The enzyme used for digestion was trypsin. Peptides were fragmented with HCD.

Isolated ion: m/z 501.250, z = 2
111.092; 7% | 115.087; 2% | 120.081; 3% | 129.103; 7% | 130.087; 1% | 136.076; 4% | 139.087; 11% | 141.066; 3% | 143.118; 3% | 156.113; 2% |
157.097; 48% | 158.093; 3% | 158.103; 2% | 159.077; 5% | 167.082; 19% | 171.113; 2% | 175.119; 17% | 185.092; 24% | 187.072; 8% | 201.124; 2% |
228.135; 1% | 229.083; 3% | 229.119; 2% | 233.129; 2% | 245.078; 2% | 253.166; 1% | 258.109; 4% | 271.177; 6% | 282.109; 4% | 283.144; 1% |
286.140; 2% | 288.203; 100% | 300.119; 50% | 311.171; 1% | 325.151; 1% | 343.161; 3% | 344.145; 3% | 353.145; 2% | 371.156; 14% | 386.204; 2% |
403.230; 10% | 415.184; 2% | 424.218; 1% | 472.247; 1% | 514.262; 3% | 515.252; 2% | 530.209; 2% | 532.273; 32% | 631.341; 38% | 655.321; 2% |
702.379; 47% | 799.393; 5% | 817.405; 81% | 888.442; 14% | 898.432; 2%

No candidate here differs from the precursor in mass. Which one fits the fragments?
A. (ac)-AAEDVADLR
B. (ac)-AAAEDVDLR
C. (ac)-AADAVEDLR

Option C. For the b and y ions, the match counts are 6 for A, 6 for B and 11 for C.

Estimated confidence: firm, 99%
Fragment ions:
y1 175.119
y2 288.203
y3 403.230
y4 532.273
y5 631.341
y6 702.379
y7 817.405
y8 888.442
b2 185.092
b3 300.119
b4 371.156
y1-NH3 158.093
y2-NH3 271.177
y3-NH3 386.204
y4-H2O 514.262
y7-H2O 799.393
b2-H2O 167.082
b3-H2O 282.109
b4-H2O 353.145
a2 157.097
a4 343.161
int(AV-CO) 143.118
int(AD-CO) 159.077
int(AV) 171.113
int(AD) 187.072
int(VE-CO) 201.124
int(VE) 229.119
int(ED) 245.078
int(ADA) 258.109
int(DAV) 286.140
int(VED) 344.145
int(DAVE) 415.184
a2 isotope 158.103